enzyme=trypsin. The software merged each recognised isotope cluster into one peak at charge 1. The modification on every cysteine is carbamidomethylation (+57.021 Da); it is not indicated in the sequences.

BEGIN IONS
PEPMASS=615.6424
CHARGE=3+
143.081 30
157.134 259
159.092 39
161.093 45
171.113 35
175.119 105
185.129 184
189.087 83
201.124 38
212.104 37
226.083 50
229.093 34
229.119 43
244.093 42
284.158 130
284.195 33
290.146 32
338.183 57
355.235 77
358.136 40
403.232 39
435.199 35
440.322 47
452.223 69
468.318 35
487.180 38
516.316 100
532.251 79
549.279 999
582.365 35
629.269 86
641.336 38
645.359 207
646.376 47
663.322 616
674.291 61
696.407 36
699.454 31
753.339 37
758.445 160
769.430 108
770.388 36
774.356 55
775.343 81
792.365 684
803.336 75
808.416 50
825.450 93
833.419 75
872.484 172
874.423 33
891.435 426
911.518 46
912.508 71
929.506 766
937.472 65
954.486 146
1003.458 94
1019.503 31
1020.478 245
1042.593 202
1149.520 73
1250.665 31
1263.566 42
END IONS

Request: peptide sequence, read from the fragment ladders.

For the precursor at m/z 615.6424 in charge state 3+, the neutral mass is 1843.905 Da.

y-ion series, C-terminus onward, starting at 19.018 (water plus a proton):
y1 175.119: +156.101 = R
y2 338.183: +163.064 = Y
y3 452.223: +114.040 = N
y4 549.279: +97.056 = P
y5 663.322: +114.043 = N
y6 792.365: +129.043 = E
y7 891.435: +99.070 = V
y8 1020.478: +129.043 = E
y9 1149.520: +129.042 = E
y10 1263.566: +114.046 = N
Step from the final y ion to the whole peptide (MH+): 581.35 = a gap that this step does not resolve

For the b series, read from the N-terminus and start from a proton (1.007):
b2 185.129: +184.122 = possibly A + L/I
b4 355.235: +170.106 = possibly A + V, or G + L/I
b5 468.318: +113.083 = L/I
b6 582.365: +114.047 = N
b7 696.407: +114.042 = N
b8 825.450: +129.043 = E
b9 954.486: +129.036 = E

What the steps support is {184.122}{170.106}LNNEEVENPNYR; they leave the rest open. Read L as L or I.

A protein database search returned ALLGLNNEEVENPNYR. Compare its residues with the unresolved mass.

184.122 = AL (calculated 184.121)
170.106 = LG (calculated 170.106)
Whole peptide: calculated 1843.906 Da, measured 1843.905.

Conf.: 99%
Explained peaks: 157.134: a2, 171.113: internal LG, 175.119: y1, 185.129: b2, 201.124: internal EV-28, 212.104: internal NP, 226.083: internal NE-18, 229.093: internal NN, 229.119: internal EV, 244.093: internal NE, 284.195: internal LLG, 338.183: y2, 355.235: b4, 358.136: internal NNE, 435.199: y3-17, 440.322: a5, 452.223: y3, 468.318: b5, 487.180: internal NNEE, 532.251: y4-17, 549.279: y4, 582.365: b6, 663.322: y5, 696.407: b7, 774.356: y13^2, 775.343: y6-17, 792.365: y6, 808.416: b8-17, 825.450: b8, 891.435: y7, 937.472: b9-17, 954.486: b9, 1003.458: y8-17, 1020.478: y8, 1149.520: y9, 1263.566: y10